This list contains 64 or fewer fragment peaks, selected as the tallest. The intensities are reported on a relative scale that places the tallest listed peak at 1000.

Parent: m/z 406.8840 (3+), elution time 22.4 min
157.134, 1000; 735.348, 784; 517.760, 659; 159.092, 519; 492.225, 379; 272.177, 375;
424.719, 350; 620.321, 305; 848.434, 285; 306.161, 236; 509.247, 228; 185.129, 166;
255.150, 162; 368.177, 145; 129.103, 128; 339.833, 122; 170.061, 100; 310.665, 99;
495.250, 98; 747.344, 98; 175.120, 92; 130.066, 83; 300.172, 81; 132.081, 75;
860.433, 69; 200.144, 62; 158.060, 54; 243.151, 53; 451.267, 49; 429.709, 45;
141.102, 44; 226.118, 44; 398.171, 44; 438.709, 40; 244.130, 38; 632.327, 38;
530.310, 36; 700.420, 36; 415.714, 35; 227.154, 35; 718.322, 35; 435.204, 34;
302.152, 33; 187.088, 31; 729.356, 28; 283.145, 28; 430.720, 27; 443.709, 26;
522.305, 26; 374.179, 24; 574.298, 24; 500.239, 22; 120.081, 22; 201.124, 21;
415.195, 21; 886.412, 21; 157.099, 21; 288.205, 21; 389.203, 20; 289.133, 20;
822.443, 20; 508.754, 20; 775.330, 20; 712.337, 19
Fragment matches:
175.120  y1
306.161  y2
435.204  y3
492.225  y4
620.321  y5
310.665  y5^2
735.348  y6
368.177  y6^2
848.434  y7
424.719  y7^2
517.760  y8^2
574.298  y9^2
185.129  b2
289.133  y2-NH3
302.152  y5-NH3^2
718.322  y6-NH3
415.714  y7-H2O^2
508.754  y8-H2O^2
509.247  y8-NH3^2
157.134  a2
244.130  int DK
272.177  int IW-CO
300.172  int IW
159.092  W immonium
First choice: AIWLDKGEMR (confidence 99%)
Mods: none
Formula: C54H87N15O15S
Calculated mass: 1217.6227 Da
Mass error: +6.1 ppm
Intensity explained: 75%
Cleavages seen: 9 of 9
Protein's organism: Methanococcus maripaludis
Neutral mass: 1217.630 Da
Order not shown by the fragments: none

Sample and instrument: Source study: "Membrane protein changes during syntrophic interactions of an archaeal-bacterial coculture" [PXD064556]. Organisms in this study: Nitratidesulfovibrio vulgaris str. Hildenborough and Methanococcus maripaludis S2. Sample details: material: whole cells; medium: CCMA medium, anaerobic, 37 °C; time: stationary phase. Proteins were cut into peptides with trypsin. Mass spectrometer Orbitrap Exploris 480, fragmentation HCD.